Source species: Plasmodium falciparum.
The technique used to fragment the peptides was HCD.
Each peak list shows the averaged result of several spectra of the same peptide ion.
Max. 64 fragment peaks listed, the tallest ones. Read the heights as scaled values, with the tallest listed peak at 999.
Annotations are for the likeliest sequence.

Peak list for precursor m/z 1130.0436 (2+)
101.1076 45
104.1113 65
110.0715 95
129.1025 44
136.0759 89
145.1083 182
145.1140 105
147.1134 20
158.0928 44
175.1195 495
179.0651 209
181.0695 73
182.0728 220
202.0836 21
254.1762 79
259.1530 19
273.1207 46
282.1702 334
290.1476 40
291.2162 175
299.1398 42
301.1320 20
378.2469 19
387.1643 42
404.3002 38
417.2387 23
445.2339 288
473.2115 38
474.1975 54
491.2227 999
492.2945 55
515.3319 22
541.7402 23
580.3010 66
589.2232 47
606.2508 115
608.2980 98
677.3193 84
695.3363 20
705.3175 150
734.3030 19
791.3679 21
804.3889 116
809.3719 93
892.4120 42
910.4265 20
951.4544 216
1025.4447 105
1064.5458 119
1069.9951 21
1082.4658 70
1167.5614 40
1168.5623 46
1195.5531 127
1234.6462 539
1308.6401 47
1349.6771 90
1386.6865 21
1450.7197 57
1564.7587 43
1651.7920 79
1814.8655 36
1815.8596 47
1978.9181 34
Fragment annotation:
175.1195 → y1 +R
290.1476 → y2 +D
491.2227 → y4 +SN
606.2508 → y5 +D
705.3175 → y6 +V
804.3889 → y7 +V
951.4544 → y8 +F
1064.5458 → y9 +I
1234.6462 → y11 +GL
1349.6771 → y12 +D
1450.7197 → y13 +T
1564.7587 → y14 +N
1651.7920 → y15 +S
1814.8655 → y16 +Y
282.1702 → b1 +(itraq4)-H
445.2339 → b2 +Y
608.2980 → b3 +Y
695.3363 → b4 +S
809.3719 → b5 +N
910.4265 → b6 +T
1025.4447 → b7 +D
1082.4658 → b8 +G
1195.5531 → b9 +L
1308.6401 → b10 +I
158.0928 → y1-NH3
273.1207 → y2-NH3
387.1643 → y3-NH3
473.2115 → y4-H2O
474.1975 → y4-NH3
589.2232 → y5-NH3
677.3193 → b4-H2O
791.3679 → b5-H2O
892.4120 → b6-H2O
254.1762 → a1
417.2387 → a2
580.3010 → a3
1167.5614 → a9
202.0836 → internal-SN
110.0715 → immonium H
136.0759 → immonium Y
145.1083 → whole tag
1168.5623 → a9 isotope
1815.8596 → y16 isotope
Ranked matches: {"(itraq4)-HYYSNTDGLIFVVDSNDR": "99%"}
Modifications: an iTRAQ 4-plex tag on the N-terminus
Chemical formula: C97[13C]3H147N26[15N]O33
Stretches of unproven order: S15-N16